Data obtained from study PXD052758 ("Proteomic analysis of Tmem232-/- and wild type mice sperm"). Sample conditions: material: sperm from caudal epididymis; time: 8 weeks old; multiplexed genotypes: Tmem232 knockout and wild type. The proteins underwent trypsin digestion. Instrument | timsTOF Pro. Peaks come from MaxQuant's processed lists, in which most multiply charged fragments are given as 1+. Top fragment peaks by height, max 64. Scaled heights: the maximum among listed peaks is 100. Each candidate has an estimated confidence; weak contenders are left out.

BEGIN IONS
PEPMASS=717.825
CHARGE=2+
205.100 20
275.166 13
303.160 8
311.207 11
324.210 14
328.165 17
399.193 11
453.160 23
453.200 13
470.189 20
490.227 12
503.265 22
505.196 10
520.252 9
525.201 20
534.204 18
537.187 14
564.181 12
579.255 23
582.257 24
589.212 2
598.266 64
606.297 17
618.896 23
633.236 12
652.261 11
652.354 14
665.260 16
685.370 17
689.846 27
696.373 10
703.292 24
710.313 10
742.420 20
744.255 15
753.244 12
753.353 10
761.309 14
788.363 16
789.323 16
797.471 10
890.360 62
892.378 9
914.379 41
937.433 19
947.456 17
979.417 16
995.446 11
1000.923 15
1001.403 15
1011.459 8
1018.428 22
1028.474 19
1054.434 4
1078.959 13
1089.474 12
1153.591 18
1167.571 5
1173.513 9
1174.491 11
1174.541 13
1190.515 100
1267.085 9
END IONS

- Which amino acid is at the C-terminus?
  Lysine, i.e. K.

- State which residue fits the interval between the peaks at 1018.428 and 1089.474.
  Gap of 71.046 observed, consistent with residue mass 71.037 for alanine (A).

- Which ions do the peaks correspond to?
    275.166 y2 +QK
  598.266 y4 +C[Carbamidomethyl]Y
  890.360 y6 +YE
  1018.428 y7 +Q
  1089.474 y8 +A
  1190.515 y9 +T
  1001.403 y7-NH3
  328.165 b3-H2O
  979.417 b8-H2O

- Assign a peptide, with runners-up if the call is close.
  IMTAQYEC[Carbamidomethyl]YQK
Conf.: very high, 99%

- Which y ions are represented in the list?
  y2, y4, y6, y7, y8 and y9.

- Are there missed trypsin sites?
  No missed cleavages.